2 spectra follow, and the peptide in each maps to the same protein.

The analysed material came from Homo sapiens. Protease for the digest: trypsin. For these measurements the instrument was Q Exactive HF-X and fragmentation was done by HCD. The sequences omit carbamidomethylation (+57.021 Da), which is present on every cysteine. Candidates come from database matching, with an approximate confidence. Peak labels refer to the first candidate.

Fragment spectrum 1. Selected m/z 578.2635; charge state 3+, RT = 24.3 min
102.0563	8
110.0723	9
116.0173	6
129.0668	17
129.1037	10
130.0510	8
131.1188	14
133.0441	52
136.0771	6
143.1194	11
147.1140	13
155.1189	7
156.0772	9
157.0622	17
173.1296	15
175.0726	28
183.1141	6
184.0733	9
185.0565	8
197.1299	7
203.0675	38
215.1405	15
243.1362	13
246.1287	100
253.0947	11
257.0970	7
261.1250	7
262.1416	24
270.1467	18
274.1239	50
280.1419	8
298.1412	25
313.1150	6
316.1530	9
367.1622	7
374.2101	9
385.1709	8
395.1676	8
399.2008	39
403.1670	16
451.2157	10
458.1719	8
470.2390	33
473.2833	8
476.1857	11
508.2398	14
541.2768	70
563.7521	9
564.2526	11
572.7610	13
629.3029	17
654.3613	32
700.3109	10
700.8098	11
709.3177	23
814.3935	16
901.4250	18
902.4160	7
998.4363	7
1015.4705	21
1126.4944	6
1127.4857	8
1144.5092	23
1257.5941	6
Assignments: 102.0563 Imm-E, 110.0723 Imm-H, 129.1037 y1-18, 133.0441 Imm-C(cam), 147.1140 y1, 175.0726 a2, 185.0565 b2-18, 203.0675 b2, 215.1405 internal-IE-28, 243.1362 internal-IE, 246.1287 internal-LC-28, 253.0947 internal-HD, 262.1416 y2, 274.1239 internal-LC, 280.1419 internal-AAH, 298.1412 b3-18, 316.1530 b3, 395.1676 internal-AAHD, 399.2008 y3, 403.1670 internal-CIE, 451.2157 y8^2+, 458.1719 b4-18, 470.2390 y4, 476.1857 b4, 508.2398 y9^2+, 541.2768 y5, 563.7521 y10-18^2+, 564.2526 y10-17^2+, 572.7610 y10^2+, 629.3029 y11^2+, 654.3613 y6, 700.8098 y12-17^2+, 709.3177 y12^2+, 814.3935 y7, 901.4250 y8, 998.4363 y9-17, 1015.4705 y9, 1126.4944 y10-18, 1127.4857 y10-17, 1144.5092 y10, 1257.5941 y11
What it could be:
* N[Deamidated]SLCIENSCIAAHDK 0.98

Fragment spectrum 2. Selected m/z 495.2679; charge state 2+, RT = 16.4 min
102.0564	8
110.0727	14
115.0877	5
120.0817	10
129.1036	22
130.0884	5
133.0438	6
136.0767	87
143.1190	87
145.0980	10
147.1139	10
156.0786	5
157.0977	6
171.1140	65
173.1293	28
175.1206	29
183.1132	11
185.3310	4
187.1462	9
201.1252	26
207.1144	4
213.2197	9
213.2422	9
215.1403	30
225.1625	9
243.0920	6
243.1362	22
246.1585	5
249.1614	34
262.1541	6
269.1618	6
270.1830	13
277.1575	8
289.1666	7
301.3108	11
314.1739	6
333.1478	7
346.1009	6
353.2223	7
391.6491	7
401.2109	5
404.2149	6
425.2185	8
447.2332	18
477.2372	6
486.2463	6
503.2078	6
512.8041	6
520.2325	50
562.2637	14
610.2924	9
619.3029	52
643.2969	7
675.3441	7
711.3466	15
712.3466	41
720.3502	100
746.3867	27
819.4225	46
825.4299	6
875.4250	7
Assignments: 133.0438 Imm-C(cam), 143.1190 a2, 171.1140 b2, 173.1293 internal-VT-28, 175.1206 y1, 183.1132 internal-VT-18, 201.1252 internal-VT, 246.1585 y2, 270.1830 b3, 353.2223 b4-18, 401.2109 y7-18^2+, 503.2078 y4-17, 520.2325 y4, 619.3029 y5, 720.3502 y6, 819.4225 y7
What it could be:
* GIVTVNCAR 0.99

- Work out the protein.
  Transforming growth factor-beta-induced protein ig-h3 (TGFBI, Q15582).

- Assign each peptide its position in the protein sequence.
  GIVTVNCAR (208-216), NSLCIENSCIAAHDK (470-484).

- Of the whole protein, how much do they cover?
  Residues covered: 24; residues in the protein: 683; coverage: 4%.